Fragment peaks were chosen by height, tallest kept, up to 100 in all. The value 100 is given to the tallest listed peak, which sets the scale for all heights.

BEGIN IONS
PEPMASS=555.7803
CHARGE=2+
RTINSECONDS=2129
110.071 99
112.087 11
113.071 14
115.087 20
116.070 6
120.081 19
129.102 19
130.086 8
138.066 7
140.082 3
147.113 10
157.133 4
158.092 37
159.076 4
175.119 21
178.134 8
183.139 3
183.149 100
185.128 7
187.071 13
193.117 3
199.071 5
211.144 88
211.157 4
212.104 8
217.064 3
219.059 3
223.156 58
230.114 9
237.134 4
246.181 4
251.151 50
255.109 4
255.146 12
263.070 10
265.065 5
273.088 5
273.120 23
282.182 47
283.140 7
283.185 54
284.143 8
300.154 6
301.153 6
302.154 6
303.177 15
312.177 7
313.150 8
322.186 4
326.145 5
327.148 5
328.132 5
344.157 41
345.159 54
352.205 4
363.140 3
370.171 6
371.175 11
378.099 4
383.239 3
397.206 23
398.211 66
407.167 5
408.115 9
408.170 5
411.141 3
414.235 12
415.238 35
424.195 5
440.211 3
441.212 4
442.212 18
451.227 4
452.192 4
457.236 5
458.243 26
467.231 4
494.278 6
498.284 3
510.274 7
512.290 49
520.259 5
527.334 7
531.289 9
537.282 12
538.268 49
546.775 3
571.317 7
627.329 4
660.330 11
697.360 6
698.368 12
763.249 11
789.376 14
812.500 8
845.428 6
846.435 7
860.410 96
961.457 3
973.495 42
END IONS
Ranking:
1. HLAEEVEQR: 0.99
Mass error: -0.4 ppm | Explained intensity: 29% | Bond coverage: 7 of 8 | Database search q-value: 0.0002 | Source protein: 4-hydroxy-3-methylbut-2-en-1-yl diphosphate synthase (flavodoxin) (ispG, A0A857DG00) | Position in protein: 276-284 | Stretches of unproven order: V6-E7
Peak assignments: Imm-H 110.071, y7 860.410, a2 223.156, b2 251.151, y8 973.495, y1-NH3 158.092, y1 175.119, y2 303.177, y6 789.376, y5 660.330, Imm-R-NH3 112.087, y4 531.289, b3 322.186, b4 451.227, p-H2O++ 546.775

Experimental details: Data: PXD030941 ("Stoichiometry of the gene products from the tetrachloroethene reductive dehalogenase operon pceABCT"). The biological material was derived from Dehalobacter restrictus. The digesting enzyme was trypsin. Spectra were acquired by HCD fragmentation; the instrument was Orbitrap Exploris 480.